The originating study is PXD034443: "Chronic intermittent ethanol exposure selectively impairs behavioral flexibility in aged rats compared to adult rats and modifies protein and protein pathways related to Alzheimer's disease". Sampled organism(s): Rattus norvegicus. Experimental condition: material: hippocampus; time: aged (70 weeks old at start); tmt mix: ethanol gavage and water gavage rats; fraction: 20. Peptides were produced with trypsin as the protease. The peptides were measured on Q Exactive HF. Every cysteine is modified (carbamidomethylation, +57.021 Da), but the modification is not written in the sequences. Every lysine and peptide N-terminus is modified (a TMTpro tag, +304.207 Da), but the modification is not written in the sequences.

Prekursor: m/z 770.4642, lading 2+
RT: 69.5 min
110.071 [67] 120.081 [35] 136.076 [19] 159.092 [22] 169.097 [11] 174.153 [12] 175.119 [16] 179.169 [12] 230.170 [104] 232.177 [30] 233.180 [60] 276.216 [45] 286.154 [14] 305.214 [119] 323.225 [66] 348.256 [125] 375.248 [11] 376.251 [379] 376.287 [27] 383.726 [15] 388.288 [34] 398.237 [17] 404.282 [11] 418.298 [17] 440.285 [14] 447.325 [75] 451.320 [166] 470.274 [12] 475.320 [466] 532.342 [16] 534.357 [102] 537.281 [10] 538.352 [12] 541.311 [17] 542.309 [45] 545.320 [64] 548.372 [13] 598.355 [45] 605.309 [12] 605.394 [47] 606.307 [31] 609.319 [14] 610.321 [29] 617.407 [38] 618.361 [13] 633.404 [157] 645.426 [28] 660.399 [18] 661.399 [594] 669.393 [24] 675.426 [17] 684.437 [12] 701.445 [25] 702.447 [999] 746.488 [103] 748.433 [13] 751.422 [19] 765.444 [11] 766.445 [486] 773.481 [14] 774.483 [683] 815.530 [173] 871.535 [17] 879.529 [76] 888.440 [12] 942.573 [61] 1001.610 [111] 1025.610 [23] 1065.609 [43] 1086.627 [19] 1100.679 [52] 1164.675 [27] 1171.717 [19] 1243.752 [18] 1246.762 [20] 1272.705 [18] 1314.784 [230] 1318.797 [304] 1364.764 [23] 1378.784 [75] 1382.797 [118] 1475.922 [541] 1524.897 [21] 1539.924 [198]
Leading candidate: AVWLPAM(+15.99)K [99%]
Mods: oxidation on M7
Calculated mass: 1538.9140 Da
Precursor error: -0.1 ppm
Bonds covered: 7 of 7
Source protein: AP-1 complex subunit beta-1 (Ap1b1, P52303)
Position in protein: 724-731
Protein's organism: Rattus norvegicus
Order not fixed by the main ion series: none
Identified fragments: 702.447: y4-CH4SO | 774.483: b4 | 661.399: b3 | 766.445: y4 | 475.320: b2 | 376.251: b1 | 1539.924: precursor | 815.530: y5-CH4SO | 451.320: y1 | 633.404: a3 | 348.256: a1 | 305.214: whole tag | 1001.610: y6-CH4SO | 746.488: a4 | 534.357: y2-CH4SO | 879.529: y5 | 447.325: a2 | 942.573: b6 | 1100.679: y7-CH4SO | 605.394: y3-CH4SO | 598.355: y2 | 1065.609: y6 | 1164.675: y7 | 669.393: y3 | 1025.610: b7-CH4SO | 159.092: immonium W | 871.535: b5 | 383.726: y4++ | 286.154: int. VW | 748.433: y4-H2O | 169.097: int. PA